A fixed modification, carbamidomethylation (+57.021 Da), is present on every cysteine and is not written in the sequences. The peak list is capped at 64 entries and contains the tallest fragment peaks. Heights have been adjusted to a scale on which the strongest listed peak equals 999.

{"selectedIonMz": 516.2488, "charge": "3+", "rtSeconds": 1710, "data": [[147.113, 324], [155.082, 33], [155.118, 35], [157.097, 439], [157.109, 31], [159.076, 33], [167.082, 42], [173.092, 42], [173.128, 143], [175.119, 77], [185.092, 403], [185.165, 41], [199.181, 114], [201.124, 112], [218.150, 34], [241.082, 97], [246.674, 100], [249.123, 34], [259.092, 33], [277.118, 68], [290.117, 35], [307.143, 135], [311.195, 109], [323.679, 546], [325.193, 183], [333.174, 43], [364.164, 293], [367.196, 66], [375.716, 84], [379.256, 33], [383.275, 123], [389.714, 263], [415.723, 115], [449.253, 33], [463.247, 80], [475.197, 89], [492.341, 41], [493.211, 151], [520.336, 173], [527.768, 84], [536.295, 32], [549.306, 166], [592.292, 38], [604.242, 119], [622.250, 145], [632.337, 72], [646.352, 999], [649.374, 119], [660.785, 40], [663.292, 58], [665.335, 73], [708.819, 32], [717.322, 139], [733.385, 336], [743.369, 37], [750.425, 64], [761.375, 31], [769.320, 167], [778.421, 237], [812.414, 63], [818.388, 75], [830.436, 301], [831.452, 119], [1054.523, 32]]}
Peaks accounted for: y1 (147.113); a2 (199.181); y2-NH3 (290.117); y2 (307.143); b5++ (325.193); y3 (364.164); b3 (383.275); b6++ (389.714); b7++ (463.247); y4-H2O (475.197); a4 (492.341); y4 (493.211); b4 (520.336); b8++ (527.768); internal-LRHE (536.295); b9++ (592.292); y5-H2O (604.242); y5 (622.250); b5 (649.374); y10++ (660.785); y11-NH3++ (708.819); y11++ (717.322); a6 (750.425); y6 (769.320); b6 (778.421); b8 (1054.523)
Leading candidate: ILRHEEFEEGCK
Estimated confidence: high, 99%
Formula: C66H103N19O22S
Theoretical neutral mass: 1545.7246 Da
Precursor mass error: -0.0 ppm
Share of listed intensity explained: 39%
Bonds covered: 11 of 11
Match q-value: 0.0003
Protein match: Glyoxalase domain-containing protein 4 (GLOD4, K9KCF1)
Location: 31-42
Taxon: Equus caballus
Observed mass: 1545.725 Da
Residues whose order the peaks leave open: none

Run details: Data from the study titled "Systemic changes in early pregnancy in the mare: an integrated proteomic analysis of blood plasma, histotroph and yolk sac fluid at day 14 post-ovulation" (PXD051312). This one is from Equus caballus. Peptides were produced with trypsin as the protease. The fragmentation method was HCD.